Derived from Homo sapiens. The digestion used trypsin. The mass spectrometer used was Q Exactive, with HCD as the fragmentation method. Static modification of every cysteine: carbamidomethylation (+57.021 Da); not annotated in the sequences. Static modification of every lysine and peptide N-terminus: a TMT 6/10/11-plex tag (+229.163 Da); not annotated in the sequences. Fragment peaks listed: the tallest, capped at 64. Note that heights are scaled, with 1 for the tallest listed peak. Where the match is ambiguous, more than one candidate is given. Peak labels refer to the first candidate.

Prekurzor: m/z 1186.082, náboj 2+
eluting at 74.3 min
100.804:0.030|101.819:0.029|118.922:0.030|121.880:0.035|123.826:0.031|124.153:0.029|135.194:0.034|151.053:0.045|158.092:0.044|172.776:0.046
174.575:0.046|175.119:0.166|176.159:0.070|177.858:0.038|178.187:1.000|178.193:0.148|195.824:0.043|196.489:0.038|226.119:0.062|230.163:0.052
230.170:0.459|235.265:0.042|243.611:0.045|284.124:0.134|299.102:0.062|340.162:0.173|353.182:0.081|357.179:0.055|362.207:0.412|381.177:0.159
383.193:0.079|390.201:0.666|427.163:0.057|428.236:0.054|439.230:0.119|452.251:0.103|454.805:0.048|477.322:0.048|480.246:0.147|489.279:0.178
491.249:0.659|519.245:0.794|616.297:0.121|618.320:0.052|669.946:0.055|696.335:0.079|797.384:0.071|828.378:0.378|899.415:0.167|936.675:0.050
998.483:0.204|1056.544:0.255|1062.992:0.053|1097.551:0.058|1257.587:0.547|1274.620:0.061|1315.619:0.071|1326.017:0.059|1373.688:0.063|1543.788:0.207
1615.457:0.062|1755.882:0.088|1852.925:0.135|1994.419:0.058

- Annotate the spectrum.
  175.119 → y1 +R
489.279 → y4 +QVS
618.320 → y5 +E
1056.544 → y9
1274.620 → y10 +W[Dioxidation]
1373.688 → y11 +V
1543.788 → y13 +AV
1755.882 → y15 +PD
1852.925 → y16 +P
390.201 → b1 +C
519.245 → b2 +E
616.297 → b3 +P
828.378 → b5 +PD
899.415 → b6 +A
998.483 → b7 +V
1097.551 → b8 +V
1315.619 → b9 +W[Dioxidation]
158.092 → y1-17
1257.587 → y10-17
362.207 → a1
491.249 → a2
226.119 → internal PQ
284.124 → internal PDA
340.162 → internal PQN
357.179 → internal VEQ
381.177 → internal PPDA
383.193 → internal PDAV
439.230 → internal PQNV
480.246 → internal PPDAV
696.335 → internal PQNVEQ
230.170 → whole tag

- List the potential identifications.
  CEPPDAVVW[Dioxidation]PQNVEQVSR (probable, 90%)